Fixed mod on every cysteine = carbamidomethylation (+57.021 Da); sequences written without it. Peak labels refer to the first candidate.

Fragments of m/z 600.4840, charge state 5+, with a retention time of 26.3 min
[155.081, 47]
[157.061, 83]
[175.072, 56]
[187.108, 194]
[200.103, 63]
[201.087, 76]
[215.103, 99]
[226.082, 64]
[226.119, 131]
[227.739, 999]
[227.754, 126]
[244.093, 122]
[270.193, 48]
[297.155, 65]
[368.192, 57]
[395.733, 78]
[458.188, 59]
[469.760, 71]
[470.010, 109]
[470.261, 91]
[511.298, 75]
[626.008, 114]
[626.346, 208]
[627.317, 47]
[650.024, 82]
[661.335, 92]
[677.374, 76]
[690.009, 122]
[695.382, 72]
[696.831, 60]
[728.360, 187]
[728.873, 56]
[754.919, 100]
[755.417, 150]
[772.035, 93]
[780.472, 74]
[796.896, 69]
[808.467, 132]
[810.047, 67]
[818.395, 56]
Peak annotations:
187.108 → a(2)
215.103 → b(2)
458.188 → b(4)
627.317 → y(17)^3
690.009 → y(19)^3
772.035 → y(21)^3
796.896 → y(14)^2
810.047 → y(22)^3
818.395 → y(7)
Best match: DVDQINMDSTSSLHGSSLHRPSTEQTR [0.90]
Calculated mass: 2997.3846 Da; Mass error: -0.3 ppm; Matched intensity: 18%; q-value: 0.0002; Measured neutral mass: 2997.384 Da

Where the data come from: The peptides result from digestion with trypsin. Fragmentation method: HCD.